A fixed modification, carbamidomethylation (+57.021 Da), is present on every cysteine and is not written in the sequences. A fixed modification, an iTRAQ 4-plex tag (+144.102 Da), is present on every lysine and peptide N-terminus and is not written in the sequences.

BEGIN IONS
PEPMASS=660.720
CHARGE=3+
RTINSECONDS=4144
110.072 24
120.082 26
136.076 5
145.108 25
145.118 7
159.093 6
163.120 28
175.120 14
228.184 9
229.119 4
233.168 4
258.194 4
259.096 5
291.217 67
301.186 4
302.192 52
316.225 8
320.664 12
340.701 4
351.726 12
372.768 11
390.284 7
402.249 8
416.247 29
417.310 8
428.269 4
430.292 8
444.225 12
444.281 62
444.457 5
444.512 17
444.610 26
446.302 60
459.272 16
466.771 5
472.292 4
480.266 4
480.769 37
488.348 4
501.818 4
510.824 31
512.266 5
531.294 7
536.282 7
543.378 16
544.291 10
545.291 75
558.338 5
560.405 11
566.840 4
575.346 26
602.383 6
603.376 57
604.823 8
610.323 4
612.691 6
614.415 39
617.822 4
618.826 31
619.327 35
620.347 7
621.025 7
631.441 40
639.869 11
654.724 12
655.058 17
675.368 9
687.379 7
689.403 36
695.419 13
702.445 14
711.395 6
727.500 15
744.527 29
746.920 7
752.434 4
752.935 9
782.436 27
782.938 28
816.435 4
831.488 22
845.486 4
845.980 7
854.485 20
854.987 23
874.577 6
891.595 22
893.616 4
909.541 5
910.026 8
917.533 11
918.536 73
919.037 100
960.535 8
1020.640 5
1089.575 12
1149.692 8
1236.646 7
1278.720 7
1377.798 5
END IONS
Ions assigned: Imm-F (120.082); whole tag (145.108); VE internal (229.119); EE internal (259.096); y1 (291.217); b3++ (302.192); y4++ (316.225); b4++ (351.726); y5++ (372.768); b5++ (416.247); b1 (417.310); y2-NH3 (430.292); y6++ (446.302); b6++ (480.769); b2 (488.348); y7-H2O++ (501.818); y7++ (510.824); b7-H2O++ (536.282); y3-NH3 (543.378); b7++ (545.291); y3 (560.405); y8++ (575.346); b3 (603.376); y4-NH3 (614.415); b8++ (618.826); b8++ isotope (619.327); y4 (631.441); y9++ (639.869); parent-H2O+++ (654.724); parent-NH3+++ (655.058); b9++ (675.368); y10++ (689.403); b4 (702.445); y5-NH3 (727.500); y5 (744.527); y11++ (746.920); y12++ (782.436); y12++ isotope (782.938); b5 (831.488); b12++ (845.486); b12++ isotope (845.980); y6-NH3 (874.577); y6 (891.595); b6 (960.535); y7 (1020.640); b7 (1089.575); y8 (1149.692); b8 (1236.646); y9 (1278.720); y10 (1377.798)
Match: KADVEEEFLALRK (very strong, 99%)
Mods: only the fixed ones
Elemental formula: C81[13C]9H150N21[15N]3O25
Cleavages seen: 11 of 12
Organism: Homo sapiens
Neutral mass: 1979.138 Da
Residues whose order the peaks leave open: L11-R12

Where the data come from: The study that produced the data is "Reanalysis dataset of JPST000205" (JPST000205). The sample originates from Homo sapiens. Sample conditions: strain: HCT116; material: cells; health: colorectal cancer; itraq mix: metastatic clone (116, 117) vs non-metastatic parent clone (114, 115). Digest: trypsin. Measurements were performed with LTQ Orbitrap Velos as the instrument.